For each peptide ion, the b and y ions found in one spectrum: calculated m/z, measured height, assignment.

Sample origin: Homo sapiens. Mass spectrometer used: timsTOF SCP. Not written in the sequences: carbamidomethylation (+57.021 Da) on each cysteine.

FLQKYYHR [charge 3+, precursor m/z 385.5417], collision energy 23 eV
[
- 312.178: 370 y2
- 383.703: 402 y5²⁺
- 447.733: 435 y6²⁺
- 475.241: 1000 y3
- 504.275: 375 y7²⁺
- 638.305: 261 y4
- 766.399: 250 y5
]

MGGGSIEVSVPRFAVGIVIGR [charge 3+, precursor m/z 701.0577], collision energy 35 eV
[
- 303.112: 935 b4
- 444.293: 457 y4
- 592.867: 739 y11²⁺
- 614.398: 457 y6
- 642.401: 576 y12²⁺
- 659.335: 609 b13²⁺
- 685.917: 859 y13²⁺
- 735.451: 696 y14²⁺
- 784.504: 413 y8
- 799.972: 359 y15²⁺
- 818.371: 109 b9
- 829.440: 587 b17²⁺
- 856.515: 1000 y16²⁺
- 900.031: 554 y17²⁺
- 917.440: 685 b10
- 928.541: 576 y18²⁺
- 935.516: 98 b19²⁺
- 957.052: 98 y19²⁺
- 985.563: 109 y20²⁺
]

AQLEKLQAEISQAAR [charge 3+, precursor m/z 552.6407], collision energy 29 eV
[
- 266.646: 858 y5²⁺
- 317.193: 584 y3
- 323.188: 575 y6²⁺
- 406.237: 602 b7²⁺
- 442.230: 407 b4
- 445.252: 682 y4
- 532.284: 903 y5
- 570.325: 407 b5
- 645.368: 97 y6
- 672.367: 1000 y12²⁺
- 683.409: 327 b6
- 728.910: 487 y13²⁺
- 741.402: 80 b14²⁺
- 774.410: 434 y7
- 811.467: 80 b7
- 845.448: 336 y8
- 973.506: 310 y9
- 1011.547: 381 b9
]

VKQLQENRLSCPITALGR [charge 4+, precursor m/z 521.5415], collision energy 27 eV
[
- 232.140: 151 y2
- 299.190: 233 b5²⁺
- 345.224: 301 y3
- 356.229: 122 b3
- 363.711: 75 b6²⁺
- 416.262: 263 y4
- 469.313: 61 b4
- 517.309: 1000 y5
- 544.300: 118 y10²⁺
- 555.325: 108 b9²⁺
- 597.372: 148 b5
- 598.841: 209 b10²⁺
- 630.393: 207 y6
- 678.856: 169 b11²⁺
- 679.372: 301 y12²⁺
- 726.414: 82 b6
- 727.446: 115 y7
- 743.893: 87 y13²⁺
- 783.925: 120 b13²⁺
- 807.923: 136 y14²⁺
- 887.477: 80 y8
- 996.559: 101 b8
]

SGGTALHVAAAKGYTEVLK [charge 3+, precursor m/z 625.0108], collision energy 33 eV
[
- 260.197: 465 y2
- 303.130: 579 b4
- 359.265: 798 y3
- 362.193: 412 b8²⁺
- 374.167: 631 b5
- 487.251: 421 b6
- 504.790: 421 y9²⁺
- 540.308: 579 y10²⁺
- 561.307: 447 b13²⁺
- 575.827: 895 y11²⁺
- 589.356: 535 y5
- 624.310: 438 b7
- 625.361: 114 y12²⁺
- 693.891: 588 y13²⁺
- 723.378: 184 b8
- 750.433: 456 y14²⁺
- 785.951: 184 y15²⁺
- 794.416: 1000 b9
- 807.418: 105 b17²⁺
- 809.440: 570 y7
- 836.475: 562 y16²⁺
- 864.986: 456 y17²⁺
- 865.453: 228 b10
- 893.497: 614 y18²⁺
- 936.490: 474 b11
- 937.535: 211 y8
- 1008.572: 395 y9
- 1249.715: 438 y12
]

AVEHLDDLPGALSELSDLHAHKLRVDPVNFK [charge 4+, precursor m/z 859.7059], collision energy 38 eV
[
- 254.150: 438 y4²⁺
- 294.181: 810 y2
- 408.224: 581 y3
- 437.214: 800 b4
- 495.748: 571 b9²⁺
- 524.259: 609 b10²⁺
- 550.298: 276 b5
- 559.777: 1000 b11²⁺
- 604.345: 876 y5
- 616.320: 495 b12²⁺
- 659.836: 324 b13²⁺
- 665.325: 219 b6
- 712.412: 657 y12²⁺
- 724.357: 533 b14²⁺
- 780.352: 781 b7
- 893.436: 857 b8
- 938.470: 533 b18²⁺
- 995.055: 467 y17²⁺
- 1047.510: 371 b10
- 1059.576: 924 y18²⁺
- 1103.092: 562 y19²⁺
]

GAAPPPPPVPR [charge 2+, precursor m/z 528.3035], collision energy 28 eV
[
- 297.156: 385 b4
- 371.240: 224 y3
- 394.208: 77 b5
- 468.293: 329 y4
- 491.261: 189 b6
- 565.346: 1000 y5
- 662.398: 734 y6
- 759.451: 776 y7
- 856.504: 434 y8
]

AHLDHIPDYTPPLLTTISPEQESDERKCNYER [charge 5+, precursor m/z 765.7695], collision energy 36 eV
[
- 322.187: 492 b3
- 437.214: 169 b4
- 450.222: 531 b8²⁺
- 467.225: 454 y3
- 531.754: 438 b9²⁺
- 574.273: 554 b5
- 577.772: 377 y8²⁺
- 581.268: 69 y4
- 582.278: 1000 b10²⁺
- 630.804: 546 b11²⁺
- 635.286: 592 y9²⁺
- 678.802: 461 y10²⁺
- 679.330: 885 b12²⁺
- 687.357: 608 b6
- 735.872: 608 b13²⁺
- 741.298: 238 y5
- 743.323: 400 y11²⁺
- 784.410: 292 b7
- 792.414: 715 b14²⁺
- 807.352: 138 y12²⁺
- 842.938: 615 b15²⁺
- 869.393: 338 y6
- 871.874: 546 y13²⁺
- 893.462: 446 b16²⁺
- 899.437: 539 b8
- 920.400: 908 y14²⁺
- 950.004: 392 b17²⁺
- 963.916: 500 y15²⁺
- 1020.458: 569 y16²⁺
- 1062.500: 331 b9
- 1121.506: 315 y18²⁺
- 1154.537: 354 y8
- 1163.548: 392 b10
- 1178.048: 254 y19²⁺
]

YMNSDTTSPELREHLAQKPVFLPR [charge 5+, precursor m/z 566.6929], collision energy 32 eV
[
- 272.172: 271 y2
- 295.111: 220 b2
- 364.726: 261 y6²⁺
- 492.803: 173 y8²⁺
- 496.186: 136 b4
- 532.324: 386 y4
- 611.213: 193 b5
- 631.393: 176 y5
- 653.393: 190 y11²⁺
- 712.261: 159 b6
- 728.445: 1000 y6
- 852.507: 34 y14²⁺
- 856.540: 37 y7
- 984.599: 207 y8
- 1055.636: 146 y9
]

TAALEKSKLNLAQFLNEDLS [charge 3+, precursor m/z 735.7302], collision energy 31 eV
[
- 357.213: 559 b4
- 486.256: 716 b5
- 684.896: 333 b13²⁺
- 690.330: 647 y6
- 701.383: 480 b7
- 758.430: 353 b14²⁺
- 814.972: 765 b15²⁺
- 871.994: 647 b16²⁺
- 936.515: 274 b17²⁺
- 942.562: 333 b9
- 994.028: 1000 b18²⁺
- 1036.495: 539 y9
- 1050.570: 549 b19²⁺
]

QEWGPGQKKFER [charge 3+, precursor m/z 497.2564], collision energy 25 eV
[
- 304.162: 337 y2
- 446.754: 478 y7²⁺
- 451.230: 315 y3
- 495.280: 1000 y8²⁺
- 523.791: 870 y9²⁺
- 579.325: 321 y4
- 707.420: 250 y5
- 892.500: 277 y7
]

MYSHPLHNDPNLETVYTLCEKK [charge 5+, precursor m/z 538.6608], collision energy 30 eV
[
- 275.208: 791 y2
- 295.111: 824 b2
- 389.710: 1000 y6²⁺
- 404.250: 769 y3
- 433.703: 824 b7²⁺
- 490.724: 692 b8²⁺
- 519.202: 659 b4
- 548.237: 549 b9²⁺
- 564.281: 637 y4
- 596.764: 791 b10²⁺
- 616.255: 483 b5
- 635.821: 824 y10²⁺
- 653.785: 659 b11²⁺
- 677.365: 604 y5
- 710.327: 604 b12²⁺
- 729.339: 231 b6
- 749.385: 406 y12²⁺
- 774.849: 879 b13²⁺
- 778.413: 714 y6
- 866.398: 626 b7
- 941.476: 253 y7
- 1037.517: 319 y17²⁺
]